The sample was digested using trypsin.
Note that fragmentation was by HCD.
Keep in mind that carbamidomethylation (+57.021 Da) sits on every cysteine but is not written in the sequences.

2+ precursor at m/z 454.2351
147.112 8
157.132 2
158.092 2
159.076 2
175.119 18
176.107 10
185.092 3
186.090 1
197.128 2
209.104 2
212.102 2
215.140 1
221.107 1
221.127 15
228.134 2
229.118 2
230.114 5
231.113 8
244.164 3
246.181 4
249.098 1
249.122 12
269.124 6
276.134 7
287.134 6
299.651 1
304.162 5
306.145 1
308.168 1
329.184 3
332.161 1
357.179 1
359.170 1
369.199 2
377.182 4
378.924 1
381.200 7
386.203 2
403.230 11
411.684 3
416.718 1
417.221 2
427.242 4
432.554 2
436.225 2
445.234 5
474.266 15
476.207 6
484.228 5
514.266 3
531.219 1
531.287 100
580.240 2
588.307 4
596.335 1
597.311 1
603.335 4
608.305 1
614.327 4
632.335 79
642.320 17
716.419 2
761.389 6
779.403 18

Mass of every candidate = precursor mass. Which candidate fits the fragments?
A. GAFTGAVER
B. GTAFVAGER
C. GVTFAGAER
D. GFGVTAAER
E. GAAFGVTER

Answer: A
Counting the matched b and y ions gives 9 for A, 6 for B, 2 for C, 2 for D and 3 for E.

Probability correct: 99%
Ions assigned:
y_1-NH3: 158.092
int. TG: 159.076
y_1: 175.119
int. TGA-H2O: 212.102
int. FT-CO: 221.127
int. GAV: 228.134
int. VE: 229.118
int. TGA: 230.114
int. FT-H2O: 231.113
int. FT: 249.122
b_3: 276.134
y_2-NH3: 287.134
y_2: 304.162
int. FTG: 306.145
int. TGAV: 329.184
int. GAVE: 357.179
b_4-H2O: 359.170
b_4: 377.182
y_7-H2O++: 381.200
y_3-NH3: 386.203
y_3: 403.230
y_8-H2O++: 416.718
y_8-H2O++ M+1: 417.221
p-H2O++: 445.234
y_4: 474.266
y_5-NH3: 514.266
y_5: 531.287
y_6-H2O: 614.327
y_6: 632.335
y_7-H2O: 761.389
y_7: 779.403